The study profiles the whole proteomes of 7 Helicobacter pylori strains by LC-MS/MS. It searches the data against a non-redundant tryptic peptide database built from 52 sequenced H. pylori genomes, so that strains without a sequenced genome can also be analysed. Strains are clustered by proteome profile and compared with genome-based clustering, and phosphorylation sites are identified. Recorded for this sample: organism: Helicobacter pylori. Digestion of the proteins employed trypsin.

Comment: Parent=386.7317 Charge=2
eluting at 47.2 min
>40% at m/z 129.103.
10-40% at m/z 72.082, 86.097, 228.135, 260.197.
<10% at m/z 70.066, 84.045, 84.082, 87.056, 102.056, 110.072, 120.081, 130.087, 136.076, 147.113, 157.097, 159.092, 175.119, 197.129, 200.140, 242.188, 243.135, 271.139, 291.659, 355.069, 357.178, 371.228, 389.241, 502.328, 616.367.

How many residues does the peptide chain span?
It contains 7 residues.

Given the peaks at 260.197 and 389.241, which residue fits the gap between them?
The match is glutamate (E): gap 129.044, residue mass 129.043.

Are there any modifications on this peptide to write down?
No, none to report.

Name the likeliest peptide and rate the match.
GVNLELK (0.99)

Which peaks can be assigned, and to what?
147.11 y1, 260.20 y2, 389.24 y3, 502.33 y4, 616.37 y5, 157.10 b2, 271.14 b3, 130.09 y1-NH3, 242.19 y2-H2O, 371.23 y3-H2O, 129.10 a2, 200.14 NL-CO internal, 228.14 NL internal, 243.14 LE internal, 357.18 NLE internal, 72.08 immonium V, 84.05 immonium E-H2O, 84.08 immonium K-NH3, 86.10 immonium L/I, 87.06 immonium N, 102.06 immonium E

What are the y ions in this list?
y1, y2, y3, y4 and y5.